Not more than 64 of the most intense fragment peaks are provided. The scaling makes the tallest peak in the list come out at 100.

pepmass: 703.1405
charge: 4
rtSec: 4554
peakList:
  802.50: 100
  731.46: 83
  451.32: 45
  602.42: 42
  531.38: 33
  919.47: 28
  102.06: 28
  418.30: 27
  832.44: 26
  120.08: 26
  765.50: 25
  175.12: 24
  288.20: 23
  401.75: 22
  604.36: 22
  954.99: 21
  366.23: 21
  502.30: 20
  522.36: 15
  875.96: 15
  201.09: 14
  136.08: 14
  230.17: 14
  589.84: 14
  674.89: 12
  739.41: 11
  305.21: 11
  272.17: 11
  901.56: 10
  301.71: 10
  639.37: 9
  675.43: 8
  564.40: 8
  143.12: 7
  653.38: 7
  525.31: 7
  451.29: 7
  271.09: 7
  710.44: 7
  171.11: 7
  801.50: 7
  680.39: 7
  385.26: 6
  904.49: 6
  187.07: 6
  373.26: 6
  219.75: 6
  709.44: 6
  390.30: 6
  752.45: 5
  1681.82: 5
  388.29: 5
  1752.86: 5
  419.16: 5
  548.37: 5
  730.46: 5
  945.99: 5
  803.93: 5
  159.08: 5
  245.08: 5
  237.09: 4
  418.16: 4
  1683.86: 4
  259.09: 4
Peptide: [+304.2071]-ILAEAVASSGEEAVEK[+304.2071]DEVVR
Estimated confidence: 99%
Mods: a TMTpro tag on the N-terminus and a TMTpro tag on K16
Calculated mass: 2808.5366 Da
Precursor error: -1.3 ppm
Matched intensity: 61%
Stretches of unproven order: K16-D17
Ions assigned: imm(E) (102.06), int. AV-CO (143.12), int. AS (159.08), int. AV (171.11), y1 (175.12), int. GE (187.07), int. AE (201.09), int. DE (245.08), int. EE (259.09), whole tag (305.21), y3 (373.26), a1 (390.30), b1 (418.30), y4 (502.30), y6 2+ (525.31), b2 (531.38), y7 2+ (589.84), b3 (602.42), y8 2+ (639.37), y9 2+ (674.89), b4 (731.46), y10 2+ (739.41), b5 (802.50), y11 2+ (803.93), y12 2+ (832.44), y13 2+ (875.96), b6 (901.56), y14 2+ (919.47), y15-H2O 2+ (945.99), y15 2+ (954.99)

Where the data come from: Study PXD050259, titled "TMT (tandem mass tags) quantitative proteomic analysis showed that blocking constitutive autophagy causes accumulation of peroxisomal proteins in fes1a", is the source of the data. Sample: Arabidopsis thaliana. Nine-day-old seedlings were lysed in SDT buffer, digested with trypsin by FASP, and 100 µg peptides per sample were TMT-labelled. The pooled peptides were fractionated and analysed by LC-MS/MS on a Q Exactive HF. Conditions of this sample: material: seedlings; medium: MS solid medium. Proteins were digested with trypsin. The measurements used Q Exactive HF as the mass spectrometer and HCD for fragmentation.